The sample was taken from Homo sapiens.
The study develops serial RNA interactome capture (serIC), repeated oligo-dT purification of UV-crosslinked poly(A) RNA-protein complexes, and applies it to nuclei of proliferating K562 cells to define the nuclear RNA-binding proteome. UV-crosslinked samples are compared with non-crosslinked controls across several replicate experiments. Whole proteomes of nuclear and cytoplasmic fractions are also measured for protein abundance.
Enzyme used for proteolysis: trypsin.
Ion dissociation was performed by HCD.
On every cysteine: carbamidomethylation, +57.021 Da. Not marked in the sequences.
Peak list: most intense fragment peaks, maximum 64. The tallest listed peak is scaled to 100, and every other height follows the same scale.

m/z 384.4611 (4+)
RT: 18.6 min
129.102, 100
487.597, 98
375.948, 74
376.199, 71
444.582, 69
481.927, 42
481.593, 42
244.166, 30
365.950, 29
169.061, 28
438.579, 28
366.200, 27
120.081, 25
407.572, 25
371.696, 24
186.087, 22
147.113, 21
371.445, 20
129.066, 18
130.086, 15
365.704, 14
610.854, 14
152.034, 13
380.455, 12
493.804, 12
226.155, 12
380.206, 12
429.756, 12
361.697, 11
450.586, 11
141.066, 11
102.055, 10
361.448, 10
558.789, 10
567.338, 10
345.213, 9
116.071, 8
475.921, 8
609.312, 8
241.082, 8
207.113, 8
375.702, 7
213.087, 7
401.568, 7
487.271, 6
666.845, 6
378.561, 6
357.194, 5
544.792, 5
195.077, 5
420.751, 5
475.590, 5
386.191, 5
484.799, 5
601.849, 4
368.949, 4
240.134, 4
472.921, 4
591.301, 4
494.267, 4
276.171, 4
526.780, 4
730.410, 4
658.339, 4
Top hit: GQESFKKQEKTPK (0.99)
Modified residues: none
Formula: C67H111N19O22
Calculated mass: 1533.8151 Da
Mass error: +0.1 ppm
Matched intensity: 36%
Protein: Nucleophosmin (NPM1, P06748)
Order not shown by the fragments: G1-Q2, Q8-K10
Identified fragments: 102.055 is imm(E); 120.081 is imm(F); 129.102 is y1-H2O; 130.086 is y1-NH3; 147.113 is y1; 169.061 is b2-NH3; 186.087 is b2; 226.155 is y2-H2O; 244.166 is y2; 345.213 is y3; 357.194 is y6-NH3²⁺; 378.561 is y9³⁺; 380.206 is parent-NH3⁴⁺; 380.455 is parent-NH3⁴⁺ isotope; 407.572 is y10³⁺; 420.751 is y7-H2O²⁺; 429.756 is y7²⁺; 450.586 is y11³⁺; 484.799 is y8-H2O²⁺; 493.804 is y8²⁺; 567.338 is y9²⁺; 601.849 is y10-H2O²⁺; 610.854 is y10²⁺; 730.410 is y6